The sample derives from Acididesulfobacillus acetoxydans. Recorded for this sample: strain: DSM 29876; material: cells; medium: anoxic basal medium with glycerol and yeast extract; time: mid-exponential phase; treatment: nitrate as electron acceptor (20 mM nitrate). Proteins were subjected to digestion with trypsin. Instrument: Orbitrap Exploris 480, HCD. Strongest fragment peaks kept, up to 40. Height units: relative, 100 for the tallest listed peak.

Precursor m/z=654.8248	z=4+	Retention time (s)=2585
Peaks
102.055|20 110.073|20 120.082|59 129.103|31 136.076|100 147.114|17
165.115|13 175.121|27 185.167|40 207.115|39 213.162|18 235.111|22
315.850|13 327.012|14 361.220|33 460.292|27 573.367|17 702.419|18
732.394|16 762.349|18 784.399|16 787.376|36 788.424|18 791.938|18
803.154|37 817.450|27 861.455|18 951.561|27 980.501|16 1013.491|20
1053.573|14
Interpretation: YAFFADHEGKLDEIYDELVSVR
Assignment confidence: 0.90
Mods: none; Molecular formula: C120H174N28O38; Mass error: +6.0 ppm; Cleavages seen: 9 of 21; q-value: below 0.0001; From protein: Oligoendopeptidase F (DEACI_1068, A0A8S0Y288); Species: Acididesulfobacillus acetoxydans; Order not fixed by the main ion series: Y1-A2, F3-E13, S20-V21
Peak annotations: 102.055: immonium E, 110.073: immonium H, 120.082: immonium F, 136.076: immonium Y, 175.121: y1, 185.167: int(LV-CO), 207.115: a2, 213.162: int(LV), 235.111: b2, 361.220: y3, 460.292: y4, 573.367: y5, 702.419: y6, 762.349: b13++, 817.450: y7, 980.501: y8